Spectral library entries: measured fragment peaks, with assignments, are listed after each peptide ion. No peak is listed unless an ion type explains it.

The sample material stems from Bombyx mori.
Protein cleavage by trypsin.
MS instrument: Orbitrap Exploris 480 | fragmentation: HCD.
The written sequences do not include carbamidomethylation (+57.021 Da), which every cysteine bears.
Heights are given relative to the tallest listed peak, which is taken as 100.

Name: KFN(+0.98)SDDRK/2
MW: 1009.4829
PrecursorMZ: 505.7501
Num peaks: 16
120.081 7 imm(F)
129.102 100 y1-H2O
130.087 9 y1-NH3
147.113 22 y1
259.143 5 b2-NH3
303.217 8 y2
391.198 8 b3
418.242 15 y3
441.704 10 y7²⁺
496.741 5 p-H2O²⁺
497.240 7 p-NH3²⁺
515.264 4 y4-H2O
620.301 27 y5
735.328 43 y6
864.392 4 b7
882.397 36 y7
Confidence: 99%